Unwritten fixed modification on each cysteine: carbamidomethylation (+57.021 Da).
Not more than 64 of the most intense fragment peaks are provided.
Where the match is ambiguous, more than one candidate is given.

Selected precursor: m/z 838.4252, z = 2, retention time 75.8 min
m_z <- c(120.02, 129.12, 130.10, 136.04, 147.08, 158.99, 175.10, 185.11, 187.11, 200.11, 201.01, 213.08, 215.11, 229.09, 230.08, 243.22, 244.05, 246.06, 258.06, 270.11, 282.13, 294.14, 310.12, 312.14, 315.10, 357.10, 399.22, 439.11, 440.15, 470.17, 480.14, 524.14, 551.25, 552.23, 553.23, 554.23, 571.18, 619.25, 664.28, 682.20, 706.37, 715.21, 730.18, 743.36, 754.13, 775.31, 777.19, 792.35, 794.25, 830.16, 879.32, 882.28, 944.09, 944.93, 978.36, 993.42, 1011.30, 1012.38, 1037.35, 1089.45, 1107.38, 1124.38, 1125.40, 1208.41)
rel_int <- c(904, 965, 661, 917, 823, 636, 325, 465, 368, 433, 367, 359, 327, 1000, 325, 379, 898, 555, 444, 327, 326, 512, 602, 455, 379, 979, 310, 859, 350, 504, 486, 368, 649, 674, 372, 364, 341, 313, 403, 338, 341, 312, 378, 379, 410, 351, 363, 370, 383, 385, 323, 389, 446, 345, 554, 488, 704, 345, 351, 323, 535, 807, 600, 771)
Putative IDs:
1. [Gln->pyro-Glu]-QVVEILEKDDDYVK (prob. 99%)
Elemental formula: C75H118N16O27; Theoretical neutral mass: 1674.8352 Da; Matched intensity: 30%; Bonds covered: 9 of 13; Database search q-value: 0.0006; Protein match: EF-hand domain-containing protein (A0A913XQG4); Protein positions: 47-60
Fragment matches: 136.04 [Imm-Y], 147.08 [y1], 246.06 [y2], 282.13 [a3], 310.12 [b3], 439.11 [b4], 440.15 [b4 M+1], 524.14 [y4], 552.23 [b5], 619.25 [y10²⁺], 754.13 [y6], 794.25 [b7], 882.28 [y7], 1011.30 [y8], 1012.38 [y8 M+1], 1124.38 [y9], 1125.40 [y9 M+1]

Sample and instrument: Sample organism: Exaiptasia diaphana. Sample details: material: host tissue fraction (symbionts removed). The proteins had been digested by trypsin. Fragmentation: HCD; instrument: Orbitrap Fusion Lumos. MS2 resolution: low (0.5 m/z tolerance).